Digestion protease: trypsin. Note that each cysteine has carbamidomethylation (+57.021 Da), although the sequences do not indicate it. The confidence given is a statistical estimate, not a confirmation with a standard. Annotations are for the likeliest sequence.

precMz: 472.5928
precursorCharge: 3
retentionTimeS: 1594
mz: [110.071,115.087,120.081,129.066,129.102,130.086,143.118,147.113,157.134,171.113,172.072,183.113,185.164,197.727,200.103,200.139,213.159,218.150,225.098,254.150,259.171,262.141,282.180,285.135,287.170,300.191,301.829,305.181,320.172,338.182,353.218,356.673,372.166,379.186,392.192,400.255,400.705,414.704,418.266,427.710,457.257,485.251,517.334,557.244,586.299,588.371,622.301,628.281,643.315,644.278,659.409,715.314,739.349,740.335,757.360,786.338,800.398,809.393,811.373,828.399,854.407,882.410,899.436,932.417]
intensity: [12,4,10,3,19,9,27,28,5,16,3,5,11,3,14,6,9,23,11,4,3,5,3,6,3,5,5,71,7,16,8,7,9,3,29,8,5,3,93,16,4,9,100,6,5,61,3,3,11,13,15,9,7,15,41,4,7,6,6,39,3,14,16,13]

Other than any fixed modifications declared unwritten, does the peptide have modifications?
The answer is no.

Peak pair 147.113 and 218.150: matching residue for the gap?
The spacing of 71.037 matches alanine (A), whose residue mass is 71.037.

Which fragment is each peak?
y1 at 147.113, y2 at 218.150, y3 at 305.181, y4 at 418.266, y5 at 517.334, y5²⁺ at 259.171, y6 at 588.371, y7 at 659.409, b3 at 338.182, b4 at 485.251, b5 at 586.299, b6 at 643.315, b7 at 757.360, b7²⁺ at 379.186, b8 at 828.399, b8²⁺ at 414.704, b9 at 899.436, y1-H2O at 129.102, y1-NH3 at 130.086, y2-H2O at 200.139, y3-H2O at 287.170, y4-H2O at 400.255, y10-H2O²⁺ at 457.257, b2-H2O at 183.113, b3-H2O at 320.172, b7-H2O at 739.349, b7-NH3 at 740.335, b8-NH3 at 811.373, b9-NH3 at 882.410, internal AV-CO at 143.118, internal AV at 171.113, internal GN at 172.072, internal VL-CO at 185.164, internal VL at 213.159, internal SH at 225.098, internal VLS-H2O at 282.180, internal HF at 285.135, internal VLS at 300.191, internal SHF at 372.166, imm(H) at 110.071, imm(F) at 120.081

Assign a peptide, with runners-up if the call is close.
ISHFTGNAAVLSAK
P(correct): 99%

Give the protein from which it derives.
Senescence domain-containing protein (SMACR_00747, A0A8S8ZV82), residues 322 to 335.

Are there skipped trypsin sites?
No missed cleavages.

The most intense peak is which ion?
Ion y5 is the peak at m/z 517.334: the last 5 residues (VLSAK), charge 1+.